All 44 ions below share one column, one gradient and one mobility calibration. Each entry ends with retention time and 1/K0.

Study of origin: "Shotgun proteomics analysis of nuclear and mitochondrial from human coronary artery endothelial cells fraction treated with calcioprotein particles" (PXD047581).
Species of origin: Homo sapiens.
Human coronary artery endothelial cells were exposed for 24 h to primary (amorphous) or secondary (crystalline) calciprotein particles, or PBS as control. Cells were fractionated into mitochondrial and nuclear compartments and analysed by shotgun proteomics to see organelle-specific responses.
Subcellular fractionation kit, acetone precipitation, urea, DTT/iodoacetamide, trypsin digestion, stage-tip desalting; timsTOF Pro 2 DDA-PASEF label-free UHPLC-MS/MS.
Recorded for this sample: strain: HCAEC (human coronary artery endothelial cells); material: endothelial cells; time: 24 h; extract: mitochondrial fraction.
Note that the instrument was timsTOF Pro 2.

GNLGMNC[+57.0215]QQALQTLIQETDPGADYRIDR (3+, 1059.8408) RT 45.3 min; 1/K0 = 1.066
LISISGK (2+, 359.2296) RT 14.7 min; 1/K0 = 0.726
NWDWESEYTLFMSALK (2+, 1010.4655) RT 52.9 min; 1/K0 = 1.175
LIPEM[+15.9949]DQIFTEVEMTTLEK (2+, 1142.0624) RT 47.7 min; 1/K0 = 1.251
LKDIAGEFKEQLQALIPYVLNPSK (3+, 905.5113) RT 51.3 min; 1/K0 = 1.017
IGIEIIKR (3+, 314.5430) RT 19.9 min; 1/K0 = 0.715
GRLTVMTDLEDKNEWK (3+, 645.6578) RT 25.4 min; 1/K0 = 0.912
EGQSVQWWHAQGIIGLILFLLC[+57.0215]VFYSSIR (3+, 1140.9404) RT 54.8 min; 1/K0 = 1.141
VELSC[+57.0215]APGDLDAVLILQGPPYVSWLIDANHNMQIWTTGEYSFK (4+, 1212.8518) RT 54.1 min; 1/K0 = 1.141
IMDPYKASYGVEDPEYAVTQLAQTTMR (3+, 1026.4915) RT 45.7 min; 1/K0 = 1.079
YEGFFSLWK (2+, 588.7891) RT 45.2 min; 1/K0 = 0.883
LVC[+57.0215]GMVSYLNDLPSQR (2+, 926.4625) RT 39.7 min; 1/K0 = 1.100
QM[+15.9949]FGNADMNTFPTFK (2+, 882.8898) RT 35.0 min; 1/K0 = 1.076
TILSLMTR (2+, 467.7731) RT 31.0 min; 1/K0 = 0.807
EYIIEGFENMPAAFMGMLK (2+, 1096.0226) RT 53.2 min; 1/K0 = 1.213
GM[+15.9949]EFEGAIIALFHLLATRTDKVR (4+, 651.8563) RT 51.8 min; 1/K0 = 0.888
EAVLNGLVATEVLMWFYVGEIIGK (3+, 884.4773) RT 54.7 min; 1/K0 = 1.099
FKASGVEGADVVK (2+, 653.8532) RT 13.5 min; 1/K0 = 0.937
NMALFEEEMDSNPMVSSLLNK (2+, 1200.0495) RT 50.8 min; 1/K0 = 1.284
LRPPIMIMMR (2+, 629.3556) RT 34.1 min; 1/K0 = 0.952
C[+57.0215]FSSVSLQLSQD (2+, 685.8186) RT 35.2 min; 1/K0 = 0.940
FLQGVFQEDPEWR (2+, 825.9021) RT 40.0 min; 1/K0 = 1.048
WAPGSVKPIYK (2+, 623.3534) RT 17.8 min; 1/K0 = 0.965
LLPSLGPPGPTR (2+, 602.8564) RT 28.2 min; 1/K0 = 0.886
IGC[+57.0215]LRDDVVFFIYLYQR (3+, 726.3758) RT 50.8 min; 1/K0 = 0.894
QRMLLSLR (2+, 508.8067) RT 17.2 min; 1/K0 = 0.853
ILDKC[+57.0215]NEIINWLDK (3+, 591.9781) RT 38.5 min; 1/K0 = 0.814
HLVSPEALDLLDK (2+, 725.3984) RT 34.9 min; 1/K0 = 0.975
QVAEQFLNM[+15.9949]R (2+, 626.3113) RT 19.6 min; 1/K0 = 0.893
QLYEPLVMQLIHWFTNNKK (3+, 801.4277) RT 52.5 min; 1/K0 = 1.018
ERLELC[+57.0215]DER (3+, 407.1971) RT 11.0 min; 1/K0 = 0.717
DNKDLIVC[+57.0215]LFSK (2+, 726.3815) RT 40.6 min; 1/K0 = 0.990
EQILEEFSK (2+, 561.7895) RT 25.9 min; 1/K0 = 0.869
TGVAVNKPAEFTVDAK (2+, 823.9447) RT 19.3 min; 1/K0 = 1.064
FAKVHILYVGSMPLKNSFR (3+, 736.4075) RT 35.7 min; 1/K0 = 1.027
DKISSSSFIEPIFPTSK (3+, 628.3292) RT 38.3 min; 1/K0 = 0.832
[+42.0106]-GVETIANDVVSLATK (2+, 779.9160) RT 52.4 min; 1/K0 = 1.069
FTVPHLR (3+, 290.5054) RT 18.9 min; 1/K0 = 0.684
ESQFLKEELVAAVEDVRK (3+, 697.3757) RT 37.6 min; 1/K0 = 0.952
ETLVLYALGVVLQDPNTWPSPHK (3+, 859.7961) RT 52.3 min; 1/K0 = 1.071
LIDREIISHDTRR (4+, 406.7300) RT 10.8 min; 1/K0 = 0.710
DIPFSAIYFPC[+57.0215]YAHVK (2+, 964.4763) RT 45.1 min; 1/K0 = 1.196
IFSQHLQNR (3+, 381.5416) RT 9.1 min; 1/K0 = 0.734
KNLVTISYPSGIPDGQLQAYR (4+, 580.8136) RT 33.2 min; 1/K0 = 0.876